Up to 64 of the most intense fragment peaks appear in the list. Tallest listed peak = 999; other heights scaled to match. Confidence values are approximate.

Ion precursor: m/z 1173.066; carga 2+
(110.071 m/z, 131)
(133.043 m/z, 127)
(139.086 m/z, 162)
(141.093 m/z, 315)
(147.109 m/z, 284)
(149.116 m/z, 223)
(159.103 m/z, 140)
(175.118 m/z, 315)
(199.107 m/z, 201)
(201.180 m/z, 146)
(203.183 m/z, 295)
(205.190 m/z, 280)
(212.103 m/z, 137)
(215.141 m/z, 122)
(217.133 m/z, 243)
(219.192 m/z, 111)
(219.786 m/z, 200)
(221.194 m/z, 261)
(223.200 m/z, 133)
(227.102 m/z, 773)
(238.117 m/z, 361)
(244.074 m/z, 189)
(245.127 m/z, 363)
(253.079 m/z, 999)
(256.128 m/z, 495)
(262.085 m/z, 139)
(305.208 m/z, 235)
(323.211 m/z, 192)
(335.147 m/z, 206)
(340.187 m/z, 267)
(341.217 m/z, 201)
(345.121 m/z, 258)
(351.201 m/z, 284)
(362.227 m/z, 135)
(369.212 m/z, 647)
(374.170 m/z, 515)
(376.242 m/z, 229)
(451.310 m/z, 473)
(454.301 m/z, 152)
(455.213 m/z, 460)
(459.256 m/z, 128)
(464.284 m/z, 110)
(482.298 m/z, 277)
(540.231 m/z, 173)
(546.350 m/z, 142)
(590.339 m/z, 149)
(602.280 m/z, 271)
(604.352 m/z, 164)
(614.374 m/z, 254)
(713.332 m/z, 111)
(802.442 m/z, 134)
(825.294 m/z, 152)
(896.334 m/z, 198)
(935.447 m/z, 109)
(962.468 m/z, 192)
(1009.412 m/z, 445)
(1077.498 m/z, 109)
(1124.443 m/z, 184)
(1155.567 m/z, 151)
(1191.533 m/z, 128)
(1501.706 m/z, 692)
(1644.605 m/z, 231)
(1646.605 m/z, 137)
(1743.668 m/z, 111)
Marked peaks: 451.310 [y1 +K[+304.2054]], 614.374 [y2 +Y], 802.442 [y4 +GM], 962.468 [y5 +C[+57.0215]], 1077.498 [y6 +D], 1191.533 [y7 +N], 1501.706 [y10 +PNV], 262.085 [b2 +C[+57.0215]T], 244.074 [b2-18], 345.121 [b3-18], 713.332 [b7-18], 133.043 [a1]
Candidates:
1. C[+57.0215]TTPGTLIPNVNDC[+57.0215]GMYK[+304.2054], strong, 90%
Mods: carbamidomethylation on C1, carbamidomethylation on C14 and an iTRAQ 8-plex tag on K18
Molecular formula: C92[13C]7H161N26[15N]O32S3
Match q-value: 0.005

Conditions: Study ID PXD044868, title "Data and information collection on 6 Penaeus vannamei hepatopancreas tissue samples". The sample material stems from Penaeus vannamei. Sample details: material: hepatopancreas; treatment: white spot syndrome virus infection; time: 12 h post infection. Digestion enzyme: trypsin. Data acquired on Q Exactive HF.